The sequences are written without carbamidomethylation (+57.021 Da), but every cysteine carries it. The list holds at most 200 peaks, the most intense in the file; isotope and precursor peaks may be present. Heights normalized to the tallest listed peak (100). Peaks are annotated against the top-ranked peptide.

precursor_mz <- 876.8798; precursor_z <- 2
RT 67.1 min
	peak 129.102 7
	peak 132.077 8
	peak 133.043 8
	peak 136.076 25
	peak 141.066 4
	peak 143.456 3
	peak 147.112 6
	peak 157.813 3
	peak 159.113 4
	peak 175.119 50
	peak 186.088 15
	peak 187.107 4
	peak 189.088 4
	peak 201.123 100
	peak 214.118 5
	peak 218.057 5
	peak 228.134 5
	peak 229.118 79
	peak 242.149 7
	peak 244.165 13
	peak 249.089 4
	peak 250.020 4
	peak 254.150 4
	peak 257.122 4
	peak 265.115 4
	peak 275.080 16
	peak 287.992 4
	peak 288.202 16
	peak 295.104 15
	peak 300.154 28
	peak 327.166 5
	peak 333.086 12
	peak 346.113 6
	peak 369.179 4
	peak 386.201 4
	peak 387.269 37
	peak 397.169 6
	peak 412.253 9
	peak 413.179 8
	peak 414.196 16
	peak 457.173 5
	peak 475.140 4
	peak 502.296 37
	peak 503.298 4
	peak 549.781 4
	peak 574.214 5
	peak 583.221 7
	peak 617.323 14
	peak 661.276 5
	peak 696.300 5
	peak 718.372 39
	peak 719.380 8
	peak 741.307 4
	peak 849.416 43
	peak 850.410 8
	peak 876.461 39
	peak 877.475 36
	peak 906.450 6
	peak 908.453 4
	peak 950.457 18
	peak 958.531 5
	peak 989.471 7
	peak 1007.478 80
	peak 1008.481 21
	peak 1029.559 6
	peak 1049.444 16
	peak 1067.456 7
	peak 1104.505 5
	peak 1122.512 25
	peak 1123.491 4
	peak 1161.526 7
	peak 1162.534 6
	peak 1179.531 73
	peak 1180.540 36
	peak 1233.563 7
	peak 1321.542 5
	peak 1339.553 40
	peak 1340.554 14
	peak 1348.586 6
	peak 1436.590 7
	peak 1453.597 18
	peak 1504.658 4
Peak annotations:
201.123,a2
1007.478,y9
229.118,b2
1179.531,y11
175.119,y1
849.416,y7
1339.553,y12
718.372,y6
387.269,y3
502.296,y4
1180.540,y11 isotope
300.154,b3
1122.512,y10
1008.481,y9 isotope
950.457,y8
1453.597,y13
414.196,b4
288.202,y2
275.080,internal NC
186.088,internal AN
617.323,y5
1340.554,y12 isotope
333.086,internal CGD
850.410,y7 isotope
133.043,immonium C(cam)
719.380,y6 isotope
989.471,y9-H2O
1161.526,y11-H2O
1162.534,y11-H2O isotope
397.169,b4-NH3
346.113,internal ANC
218.057,internal CG
1104.505,y10-H2O
1321.542,y12-H2O
661.276,y12-H2O^2+
386.201,a4
503.298,y4 isotope
Putative peptide: DLANCGDGTMTDDVIR
How sure: almost certain, 99%
PTMs: only the fixed ones
Formula: C68H113N21O29S2
Theoretical neutral mass: 1751.7454 Da
Precursor error: -0.2 ppm
Matched intensity: 73%
Observed mass: 1751.745 Da
Order taken from the database: D1-L2

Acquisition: Sample details: organism: human gut metagenome; material: feces. Protein cleavage by trypsin. Instrument = Q Exactive HF.